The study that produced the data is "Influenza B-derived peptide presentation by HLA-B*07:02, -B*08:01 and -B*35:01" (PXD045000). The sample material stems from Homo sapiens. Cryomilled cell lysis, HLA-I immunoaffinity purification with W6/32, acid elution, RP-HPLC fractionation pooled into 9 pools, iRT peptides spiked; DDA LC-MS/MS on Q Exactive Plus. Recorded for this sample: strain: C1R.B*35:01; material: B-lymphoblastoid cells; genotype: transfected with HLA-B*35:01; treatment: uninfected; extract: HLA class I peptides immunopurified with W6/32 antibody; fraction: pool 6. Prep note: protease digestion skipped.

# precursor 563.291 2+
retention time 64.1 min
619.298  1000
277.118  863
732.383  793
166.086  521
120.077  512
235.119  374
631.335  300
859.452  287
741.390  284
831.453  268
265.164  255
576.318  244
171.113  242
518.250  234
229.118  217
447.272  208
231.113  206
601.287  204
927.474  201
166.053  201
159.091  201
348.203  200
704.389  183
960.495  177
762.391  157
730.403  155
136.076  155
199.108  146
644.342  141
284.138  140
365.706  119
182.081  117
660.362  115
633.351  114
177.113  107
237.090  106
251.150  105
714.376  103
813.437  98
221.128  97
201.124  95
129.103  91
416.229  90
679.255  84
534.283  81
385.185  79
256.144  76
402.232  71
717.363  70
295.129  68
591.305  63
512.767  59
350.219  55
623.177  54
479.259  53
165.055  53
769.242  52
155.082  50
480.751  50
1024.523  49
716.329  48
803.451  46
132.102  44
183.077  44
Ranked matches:
1) TPWPHIVEF, almost certain, 99%
Mods: none | Formula: C56H76N12O13 | Monoisotopic mass: 1124.5655 Da | Explained intensity: 72% | Backbone bonds with an ion: 8 of 8 | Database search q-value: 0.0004 | Source protein: tRNA (carboxymethyluridine(34)-5-O)-methyltransferase ALKBH8 (ALKBH8, Q96BT7) | Species: Homo sapiens | Precursor neutral mass: 1124.567 Da | Stretches of unproven order: none
Fragment assignments: 619.298 [b5], 277.118 [y2-H2O], 732.383 [b6], 166.086 [y1], 235.119 [int(PH)], 631.335 [int(PWPHI)], 741.390 [y6], 831.453 [b7], 576.318 [int(PHIVE)], 171.113 [a2], 518.250 [int(PWPH)], 229.118 [int(VE)], 447.272 [int(PHIV)], 601.287 [b5-H2O], 927.474 [y7], 159.091 [imm. W], 348.203 [int(PHI)], 704.389 [a6], 960.495 [b8], 730.403 [int(PWPHIV)], 199.108 [b2], 644.342 [y5], 284.138 [int(PW)], 251.150 [int(HI)], 714.376 [b6-H2O], 813.437 [b7-H2O], 201.124 [int(VE-CO)], 416.229 [b7++], 534.283 [int(WPHI)], 385.185 [b3], 256.144 [int(PW-CO)], 295.129 [y2], 591.305 [a5], 512.767 [y8++], 350.219 [int(HIV)], 479.259 [int(HIVE)], 480.751 [b8++], 1024.523 [y8]